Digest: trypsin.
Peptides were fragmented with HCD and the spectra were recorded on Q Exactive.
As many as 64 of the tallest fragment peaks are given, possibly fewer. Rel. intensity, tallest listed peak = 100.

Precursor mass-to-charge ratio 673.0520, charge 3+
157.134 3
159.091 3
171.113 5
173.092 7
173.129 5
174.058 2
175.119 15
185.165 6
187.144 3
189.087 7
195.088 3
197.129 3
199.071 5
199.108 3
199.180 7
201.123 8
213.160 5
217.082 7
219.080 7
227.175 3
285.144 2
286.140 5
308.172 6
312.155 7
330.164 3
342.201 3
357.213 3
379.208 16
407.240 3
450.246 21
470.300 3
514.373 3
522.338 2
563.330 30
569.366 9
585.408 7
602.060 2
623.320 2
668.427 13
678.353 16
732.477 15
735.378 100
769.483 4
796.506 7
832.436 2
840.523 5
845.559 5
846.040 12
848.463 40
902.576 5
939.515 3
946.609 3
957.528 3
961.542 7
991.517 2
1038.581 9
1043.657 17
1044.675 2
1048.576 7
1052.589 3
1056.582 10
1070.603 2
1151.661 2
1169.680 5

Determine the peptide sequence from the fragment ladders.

Precursor at m/z 673.0520 and 3+, hence neutral mass 2016.134 Da.

From a start of water plus a proton (19.018), the y ions read from the C-terminal end:
y1 175.119: +156.101 = R
y3 379.208: +204.089 = possibly F + G
y4 450.246: +71.038 = A
y5 563.330: +113.084 = L/I
y6 678.353: +115.023 = D
y7 735.378: +57.025 = G
y8 848.463: +113.085 = L/I
y9 961.542: +113.079 = L/I
y10 1048.576: +87.034 = S
Delta (MH+ - last y): 968.57 = a gap (residues unknown)

b series, read from the N-terminus, beginning at a proton (1.007):
b(n) 357.213: +356.206 = a gap (residues unknown)
b(n) 569.366: +212.153 = possibly L/I + V
b(n) 668.427: +99.061 = V
b(n) 769.483: +101.056 = T
b(n) 840.523: +71.040 = A
b(n) 1056.582: +216.059 = possibly D + T, or E + S
b(n) 1169.680: +113.098 = L/I

From b 840.523, y 1048.576 and the neutral mass: 129.05 = E

Sequence with mass gaps: {356.206}{212.153}VTAESLLGDLA{204.089}R. I and L are not distinguished.

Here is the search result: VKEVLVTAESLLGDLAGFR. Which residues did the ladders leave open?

356.206 = VKE (calculated 356.206)
212.153 = VL (calculated 212.152)
204.089 = GF (calculated 204.090)
Total: 2016.126 Da calculated, 2016.134 Da from the precursor.

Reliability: 99%
Peak annotations: LG internal (171.11), TA internal (173.09), VT-CO internal (173.13), y1 (175.12), VL-CO internal (185.17), ES-CO internal (189.09), ES-H2O internal (199.07), LL-CO internal (199.18), VT internal (201.12), VL internal (213.16), ES internal (217.08), LL internal (227.18), LGD internal (286.14), ESL-H2O internal (312.16), ESL internal (330.16), EVL internal (342.20), b3 (357.21), y3 (379.21), y4 (450.25), KEVL internal (470.30), y5 (563.33), b5 (569.37), b6 (668.43), y6 (678.35), y7 (735.38), b7 (769.48), b8 (840.52), y8 (848.46), y9 (961.54), b10-H2O (1038.58), y10 (1048.58), b10 (1056.58), b11-H2O (1151.66), b11 (1169.68)